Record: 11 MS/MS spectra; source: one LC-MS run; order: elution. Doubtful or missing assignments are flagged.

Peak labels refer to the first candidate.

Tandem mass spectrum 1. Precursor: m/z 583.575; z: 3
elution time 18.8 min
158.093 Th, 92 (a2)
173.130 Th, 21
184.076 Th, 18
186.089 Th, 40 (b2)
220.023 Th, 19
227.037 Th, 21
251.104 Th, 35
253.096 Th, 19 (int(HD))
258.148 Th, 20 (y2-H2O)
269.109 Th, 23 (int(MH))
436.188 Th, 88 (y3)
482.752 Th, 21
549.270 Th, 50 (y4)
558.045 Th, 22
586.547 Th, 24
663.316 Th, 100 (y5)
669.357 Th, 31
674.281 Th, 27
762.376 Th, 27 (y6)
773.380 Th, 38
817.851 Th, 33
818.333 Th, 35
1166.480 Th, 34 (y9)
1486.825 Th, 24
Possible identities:
1. NAEMHDEC[+57.0215]VNIC[+57.0215]EK | 90%
Chemical formula: C68H109N21O27S3
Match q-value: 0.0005
Precursor neutral mass: 1747.703 Da

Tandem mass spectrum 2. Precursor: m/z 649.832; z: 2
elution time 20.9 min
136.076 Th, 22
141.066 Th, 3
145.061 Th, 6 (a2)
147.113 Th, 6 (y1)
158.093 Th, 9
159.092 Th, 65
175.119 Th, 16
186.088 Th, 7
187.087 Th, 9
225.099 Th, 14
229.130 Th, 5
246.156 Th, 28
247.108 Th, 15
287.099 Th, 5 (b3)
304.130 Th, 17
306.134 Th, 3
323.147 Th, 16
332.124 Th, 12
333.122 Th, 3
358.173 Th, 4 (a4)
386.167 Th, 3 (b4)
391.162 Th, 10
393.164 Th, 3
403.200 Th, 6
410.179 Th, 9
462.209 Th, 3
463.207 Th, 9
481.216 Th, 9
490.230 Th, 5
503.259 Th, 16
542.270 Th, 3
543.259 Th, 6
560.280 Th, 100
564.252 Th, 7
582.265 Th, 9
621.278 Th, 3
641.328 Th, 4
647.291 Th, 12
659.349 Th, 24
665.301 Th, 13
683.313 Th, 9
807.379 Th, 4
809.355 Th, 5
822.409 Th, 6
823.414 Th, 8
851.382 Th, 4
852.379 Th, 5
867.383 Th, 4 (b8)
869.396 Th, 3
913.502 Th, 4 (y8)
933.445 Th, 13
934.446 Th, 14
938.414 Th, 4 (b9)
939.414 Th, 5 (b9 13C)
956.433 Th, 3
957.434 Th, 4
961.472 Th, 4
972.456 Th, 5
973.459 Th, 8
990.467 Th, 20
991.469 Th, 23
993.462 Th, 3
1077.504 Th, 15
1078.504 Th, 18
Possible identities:
1. GDNVHMNVATIK | 90%
Chemical formula: C54H91N17O18S
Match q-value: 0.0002
Precursor neutral mass: 1297.649 Da

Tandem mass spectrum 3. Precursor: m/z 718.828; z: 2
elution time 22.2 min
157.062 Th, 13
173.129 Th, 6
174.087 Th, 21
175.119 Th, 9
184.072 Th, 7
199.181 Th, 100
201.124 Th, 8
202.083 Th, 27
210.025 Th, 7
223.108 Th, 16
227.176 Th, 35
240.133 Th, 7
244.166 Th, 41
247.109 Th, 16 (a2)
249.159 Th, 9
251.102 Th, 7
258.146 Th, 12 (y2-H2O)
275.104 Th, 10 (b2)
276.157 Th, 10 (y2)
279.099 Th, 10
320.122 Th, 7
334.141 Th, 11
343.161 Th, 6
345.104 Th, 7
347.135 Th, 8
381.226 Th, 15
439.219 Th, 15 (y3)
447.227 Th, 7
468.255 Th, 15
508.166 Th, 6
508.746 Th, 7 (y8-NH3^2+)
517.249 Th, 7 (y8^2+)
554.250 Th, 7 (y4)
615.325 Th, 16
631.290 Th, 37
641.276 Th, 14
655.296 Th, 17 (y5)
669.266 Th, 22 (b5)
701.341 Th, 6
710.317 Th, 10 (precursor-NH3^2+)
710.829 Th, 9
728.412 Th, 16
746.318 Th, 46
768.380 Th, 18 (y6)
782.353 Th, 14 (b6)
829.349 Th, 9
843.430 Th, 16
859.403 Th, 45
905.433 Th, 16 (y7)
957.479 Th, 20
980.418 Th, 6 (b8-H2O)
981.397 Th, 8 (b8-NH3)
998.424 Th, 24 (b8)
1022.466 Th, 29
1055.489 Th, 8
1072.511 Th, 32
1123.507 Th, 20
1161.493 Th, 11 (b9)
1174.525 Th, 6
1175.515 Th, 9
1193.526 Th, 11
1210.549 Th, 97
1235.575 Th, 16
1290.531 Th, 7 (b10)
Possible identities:
1. [-17.0265]-QYEQHLTDYEK | 90%
Chemical formula: C64H89N15O23
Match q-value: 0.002
Precursor neutral mass: 1435.641 Da
Another precursor seems to contribute: NSYDNDLFSHPK (2+), giving 202.083 -> b2, 244.166 -> y2, 381.226 -> y3, 468.255 -> y4, 615.325 -> y5, 728.412 -> y6, 957.479 -> y8, 1072.511 -> y9, 1235.575 -> y10

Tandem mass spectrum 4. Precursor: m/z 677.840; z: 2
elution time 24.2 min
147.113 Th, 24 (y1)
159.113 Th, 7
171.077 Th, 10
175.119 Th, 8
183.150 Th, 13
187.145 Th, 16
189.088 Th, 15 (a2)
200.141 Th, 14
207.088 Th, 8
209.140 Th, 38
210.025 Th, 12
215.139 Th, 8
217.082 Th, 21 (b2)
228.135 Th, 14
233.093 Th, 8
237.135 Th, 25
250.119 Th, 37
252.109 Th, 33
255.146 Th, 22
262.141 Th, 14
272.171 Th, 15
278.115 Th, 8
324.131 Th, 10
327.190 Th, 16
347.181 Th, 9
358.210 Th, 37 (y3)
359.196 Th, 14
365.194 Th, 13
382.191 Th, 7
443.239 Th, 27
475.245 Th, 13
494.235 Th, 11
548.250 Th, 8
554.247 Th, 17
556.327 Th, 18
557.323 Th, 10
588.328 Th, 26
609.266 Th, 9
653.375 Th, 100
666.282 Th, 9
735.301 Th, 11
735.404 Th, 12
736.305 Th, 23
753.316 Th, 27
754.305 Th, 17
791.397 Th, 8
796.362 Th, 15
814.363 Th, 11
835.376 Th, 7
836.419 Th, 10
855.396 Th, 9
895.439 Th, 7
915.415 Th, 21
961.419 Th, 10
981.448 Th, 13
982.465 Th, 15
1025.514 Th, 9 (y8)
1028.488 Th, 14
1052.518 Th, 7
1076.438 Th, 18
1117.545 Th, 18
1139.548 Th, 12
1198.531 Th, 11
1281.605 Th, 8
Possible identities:
1. SEINNYYLPNK | 90%
Chemical formula: C61H91N15O20
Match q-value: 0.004
Precursor neutral mass: 1353.665 Da
Another precursor seems to contribute: RGNFLFTSESVNEGHPDK (3+), giving 262.141 -> y2, 359.196 -> y3, 475.245 -> b4, 588.328 -> b5, 796.362 -> y7, 982.465 -> y9, 1052.518 -> b9, 1139.548 -> b10, 1198.531 -> y11

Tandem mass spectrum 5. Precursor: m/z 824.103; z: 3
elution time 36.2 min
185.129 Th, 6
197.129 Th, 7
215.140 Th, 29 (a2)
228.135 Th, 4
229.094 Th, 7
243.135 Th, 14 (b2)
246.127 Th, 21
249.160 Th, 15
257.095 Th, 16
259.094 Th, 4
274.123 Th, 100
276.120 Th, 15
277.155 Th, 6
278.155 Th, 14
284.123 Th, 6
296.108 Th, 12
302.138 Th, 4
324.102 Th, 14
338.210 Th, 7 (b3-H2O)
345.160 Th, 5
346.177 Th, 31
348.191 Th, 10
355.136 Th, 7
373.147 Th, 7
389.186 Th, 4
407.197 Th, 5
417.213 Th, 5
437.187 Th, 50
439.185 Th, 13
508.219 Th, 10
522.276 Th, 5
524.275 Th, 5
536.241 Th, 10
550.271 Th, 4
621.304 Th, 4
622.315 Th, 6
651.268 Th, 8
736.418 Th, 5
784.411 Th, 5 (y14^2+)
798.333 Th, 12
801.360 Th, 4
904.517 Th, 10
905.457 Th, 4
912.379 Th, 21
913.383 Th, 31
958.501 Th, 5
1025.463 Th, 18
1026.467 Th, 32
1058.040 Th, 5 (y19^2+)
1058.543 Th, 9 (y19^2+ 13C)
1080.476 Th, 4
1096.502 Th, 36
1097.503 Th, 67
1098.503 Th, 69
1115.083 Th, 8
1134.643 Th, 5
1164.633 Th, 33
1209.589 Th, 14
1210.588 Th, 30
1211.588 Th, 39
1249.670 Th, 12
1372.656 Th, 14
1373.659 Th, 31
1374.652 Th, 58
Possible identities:
1. EILAESFIHNQNTEEISLAAIK | 60%
2. anything else | 40%
Precursor neutral mass: 2469.287 Da
Another precursor seems to contribute: LC[+57.0215]YIALNFDEEMK (2+), giving 274.123 -> b2, 278.155 -> y2, 407.197 -> y3, 437.187 -> b3, 536.241 -> y4, 550.271 -> b4, 621.304 -> b5, 651.268 -> y5, 798.333 -> y6, 912.379 -> y7, 1025.463 -> y8, 1096.502 -> y9, 1209.589 -> y10

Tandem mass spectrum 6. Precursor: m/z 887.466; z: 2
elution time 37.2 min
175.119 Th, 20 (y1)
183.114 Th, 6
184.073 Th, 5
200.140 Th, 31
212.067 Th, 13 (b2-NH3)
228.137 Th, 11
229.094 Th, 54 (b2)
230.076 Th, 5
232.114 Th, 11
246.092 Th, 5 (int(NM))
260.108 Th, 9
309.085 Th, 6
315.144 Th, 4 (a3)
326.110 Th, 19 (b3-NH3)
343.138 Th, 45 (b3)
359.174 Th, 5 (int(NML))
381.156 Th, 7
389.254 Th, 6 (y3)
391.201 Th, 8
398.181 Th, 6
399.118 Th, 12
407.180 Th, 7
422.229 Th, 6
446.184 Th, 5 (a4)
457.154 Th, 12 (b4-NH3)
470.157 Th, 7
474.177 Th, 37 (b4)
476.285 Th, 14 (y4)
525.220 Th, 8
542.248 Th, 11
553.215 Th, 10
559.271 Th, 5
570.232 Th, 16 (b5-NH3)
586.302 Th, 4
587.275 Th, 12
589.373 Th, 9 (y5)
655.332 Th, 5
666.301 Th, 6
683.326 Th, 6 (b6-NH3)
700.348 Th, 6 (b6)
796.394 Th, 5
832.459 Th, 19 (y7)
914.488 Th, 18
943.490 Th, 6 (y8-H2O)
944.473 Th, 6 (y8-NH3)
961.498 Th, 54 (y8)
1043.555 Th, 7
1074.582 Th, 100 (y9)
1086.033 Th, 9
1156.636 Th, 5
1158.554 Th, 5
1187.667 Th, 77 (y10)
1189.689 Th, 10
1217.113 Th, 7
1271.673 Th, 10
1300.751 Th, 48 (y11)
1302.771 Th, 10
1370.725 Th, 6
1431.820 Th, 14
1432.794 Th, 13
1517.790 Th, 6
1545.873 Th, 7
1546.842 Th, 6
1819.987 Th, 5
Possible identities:
1. NNNMLIIENEISTIR | 99%
Chemical formula: C74H128N22O26S
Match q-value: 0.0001
Precursor neutral mass: 1772.917 Da

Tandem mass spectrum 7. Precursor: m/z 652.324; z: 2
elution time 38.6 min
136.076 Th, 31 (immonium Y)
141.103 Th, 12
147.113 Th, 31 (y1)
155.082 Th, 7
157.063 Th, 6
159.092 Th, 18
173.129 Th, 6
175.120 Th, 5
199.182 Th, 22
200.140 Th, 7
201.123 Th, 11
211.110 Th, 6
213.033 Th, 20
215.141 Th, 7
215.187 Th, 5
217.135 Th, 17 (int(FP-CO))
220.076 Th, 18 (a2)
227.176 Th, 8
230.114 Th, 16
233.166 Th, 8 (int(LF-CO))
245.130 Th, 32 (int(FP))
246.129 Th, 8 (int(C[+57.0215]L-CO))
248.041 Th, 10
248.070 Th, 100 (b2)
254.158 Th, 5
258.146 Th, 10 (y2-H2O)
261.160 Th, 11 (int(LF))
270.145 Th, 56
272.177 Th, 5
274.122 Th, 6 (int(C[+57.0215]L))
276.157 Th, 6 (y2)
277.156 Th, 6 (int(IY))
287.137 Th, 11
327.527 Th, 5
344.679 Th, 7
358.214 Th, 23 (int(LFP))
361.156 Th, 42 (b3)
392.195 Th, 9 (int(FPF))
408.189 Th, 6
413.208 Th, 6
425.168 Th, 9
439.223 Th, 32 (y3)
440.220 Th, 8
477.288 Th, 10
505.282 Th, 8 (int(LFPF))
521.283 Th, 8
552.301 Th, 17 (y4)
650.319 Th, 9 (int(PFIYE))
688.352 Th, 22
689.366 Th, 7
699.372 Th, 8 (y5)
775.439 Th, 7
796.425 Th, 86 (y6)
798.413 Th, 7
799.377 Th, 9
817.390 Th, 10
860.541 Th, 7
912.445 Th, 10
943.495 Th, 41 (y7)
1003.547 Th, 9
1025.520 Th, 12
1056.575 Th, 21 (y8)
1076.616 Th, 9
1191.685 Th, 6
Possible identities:
1. SC[+57.0215]LFPFIYEK | 99%
Chemical formula: C63H90N12O16S
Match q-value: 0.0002
Precursor neutral mass: 1302.633 Da

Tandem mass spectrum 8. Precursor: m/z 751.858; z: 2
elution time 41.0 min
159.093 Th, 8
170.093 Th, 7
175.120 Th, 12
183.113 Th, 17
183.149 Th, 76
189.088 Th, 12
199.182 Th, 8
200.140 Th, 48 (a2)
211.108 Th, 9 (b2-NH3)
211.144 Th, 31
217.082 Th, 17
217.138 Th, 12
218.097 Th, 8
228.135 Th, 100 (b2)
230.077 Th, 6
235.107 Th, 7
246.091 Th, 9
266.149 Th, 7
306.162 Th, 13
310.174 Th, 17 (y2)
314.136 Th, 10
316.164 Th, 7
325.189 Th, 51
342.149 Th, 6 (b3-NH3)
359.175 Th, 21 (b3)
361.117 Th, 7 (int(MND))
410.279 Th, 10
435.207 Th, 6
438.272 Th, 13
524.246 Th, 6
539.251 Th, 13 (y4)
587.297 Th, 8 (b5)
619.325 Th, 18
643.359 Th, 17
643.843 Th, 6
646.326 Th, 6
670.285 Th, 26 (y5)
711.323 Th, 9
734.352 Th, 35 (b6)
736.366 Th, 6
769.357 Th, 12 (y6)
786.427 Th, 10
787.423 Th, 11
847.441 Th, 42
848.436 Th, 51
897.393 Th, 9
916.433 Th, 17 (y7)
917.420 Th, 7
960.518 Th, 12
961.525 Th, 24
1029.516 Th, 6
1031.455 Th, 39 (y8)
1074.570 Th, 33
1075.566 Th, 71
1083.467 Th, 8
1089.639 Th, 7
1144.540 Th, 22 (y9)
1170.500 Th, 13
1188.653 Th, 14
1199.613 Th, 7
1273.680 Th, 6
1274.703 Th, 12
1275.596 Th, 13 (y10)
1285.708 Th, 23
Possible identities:
1. INMLDFVMNDYK | 99%
Chemical formula: C67H103N15O20S2
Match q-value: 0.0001
Precursor neutral mass: 1501.701 Da

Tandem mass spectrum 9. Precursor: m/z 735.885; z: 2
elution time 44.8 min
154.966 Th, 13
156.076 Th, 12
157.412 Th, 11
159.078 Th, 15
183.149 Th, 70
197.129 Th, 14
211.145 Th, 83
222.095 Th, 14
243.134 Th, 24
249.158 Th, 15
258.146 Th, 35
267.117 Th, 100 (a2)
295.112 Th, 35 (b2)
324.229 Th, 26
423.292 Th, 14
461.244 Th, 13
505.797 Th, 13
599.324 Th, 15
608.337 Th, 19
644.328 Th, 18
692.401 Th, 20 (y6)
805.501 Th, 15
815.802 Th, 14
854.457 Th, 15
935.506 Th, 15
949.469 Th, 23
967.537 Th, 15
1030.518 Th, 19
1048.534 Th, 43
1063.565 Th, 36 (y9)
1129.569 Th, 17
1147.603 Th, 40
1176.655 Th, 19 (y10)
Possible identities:
1. MYIEEIILDGFK | 90%
Chemical formula: C69H107N13O20S
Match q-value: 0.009
Precursor neutral mass: 1469.755 Da

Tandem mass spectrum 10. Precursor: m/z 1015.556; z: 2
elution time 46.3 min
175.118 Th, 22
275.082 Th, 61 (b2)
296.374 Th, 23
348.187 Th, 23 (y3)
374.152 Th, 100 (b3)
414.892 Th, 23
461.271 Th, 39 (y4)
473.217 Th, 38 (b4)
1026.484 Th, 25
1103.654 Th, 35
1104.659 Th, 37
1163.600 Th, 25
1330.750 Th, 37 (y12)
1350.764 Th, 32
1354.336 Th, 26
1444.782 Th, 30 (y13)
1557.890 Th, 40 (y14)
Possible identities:
1. C[+57.0215]NVVLNNLISSIEIINSK | 90%
Chemical formula: C87H152N24O29S
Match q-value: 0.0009
Precursor neutral mass: 2029.097 Da

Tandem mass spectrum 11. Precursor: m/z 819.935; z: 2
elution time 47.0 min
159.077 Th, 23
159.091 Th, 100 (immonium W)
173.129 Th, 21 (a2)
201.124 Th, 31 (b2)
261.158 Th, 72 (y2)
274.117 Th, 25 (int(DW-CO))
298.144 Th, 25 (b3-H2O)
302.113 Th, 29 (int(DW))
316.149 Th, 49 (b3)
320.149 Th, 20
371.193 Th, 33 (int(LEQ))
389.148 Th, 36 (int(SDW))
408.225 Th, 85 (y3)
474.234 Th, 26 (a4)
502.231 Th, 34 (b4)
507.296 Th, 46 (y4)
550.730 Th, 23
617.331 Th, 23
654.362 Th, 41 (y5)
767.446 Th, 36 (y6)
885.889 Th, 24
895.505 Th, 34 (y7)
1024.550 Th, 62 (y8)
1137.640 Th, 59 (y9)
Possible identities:
1. ISDWLEQLFVFNK | 99%
Chemical formula: C79H115N17O21
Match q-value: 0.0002
Precursor neutral mass: 1637.855 Da

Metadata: Recorded for this sample: organism: Plasmodium falciparum; strain: NF54; extract: streptavidin pull-down of biotinylated proteins; method: nanoLC-MS/MS Orbitrap Exploris 480 DDA positive mode. Enzyme used for proteolysis: trypsin. Acquired with HCD fragmentation.